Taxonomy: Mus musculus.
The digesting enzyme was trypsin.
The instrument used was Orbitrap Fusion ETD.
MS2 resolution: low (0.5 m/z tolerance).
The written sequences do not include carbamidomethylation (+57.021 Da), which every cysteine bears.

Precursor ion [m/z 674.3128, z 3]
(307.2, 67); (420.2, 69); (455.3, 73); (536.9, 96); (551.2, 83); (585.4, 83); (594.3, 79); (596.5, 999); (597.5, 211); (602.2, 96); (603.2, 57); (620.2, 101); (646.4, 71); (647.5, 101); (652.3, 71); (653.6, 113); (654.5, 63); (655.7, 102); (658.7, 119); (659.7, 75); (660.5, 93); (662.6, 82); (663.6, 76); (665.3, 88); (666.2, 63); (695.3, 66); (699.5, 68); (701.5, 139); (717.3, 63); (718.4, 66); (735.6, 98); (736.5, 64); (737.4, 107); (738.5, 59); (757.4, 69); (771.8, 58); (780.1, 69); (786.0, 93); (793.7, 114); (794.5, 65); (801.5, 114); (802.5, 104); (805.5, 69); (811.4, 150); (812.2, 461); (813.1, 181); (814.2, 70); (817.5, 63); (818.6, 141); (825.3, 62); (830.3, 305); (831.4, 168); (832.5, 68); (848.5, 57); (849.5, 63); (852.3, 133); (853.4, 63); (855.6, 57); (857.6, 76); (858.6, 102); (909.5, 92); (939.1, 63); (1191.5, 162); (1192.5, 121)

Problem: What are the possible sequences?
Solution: CTAEGTPLPEIDWMICK (confidence 0.99)

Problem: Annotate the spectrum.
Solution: y2 at 307.2 | y3 at 420.2 | y4 at 551.2 | y5 at 737.4 | y6 at 852.3 | y9 at 1191.5 | y9²⁺ at 596.5 | y11²⁺ at 701.5 | b6 at 620.2 | b7 at 717.3 | b8 at 830.3 | b11²⁺ at 585.4 | b14²⁺ at 801.5 | b6-H2O at 602.2 | b9-H2O²⁺ at 455.3 | y5+i at 738.5 | b8+i at 831.4 | y6+i at 853.4 | y9+i at 1192.5

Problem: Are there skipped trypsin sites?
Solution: Zero.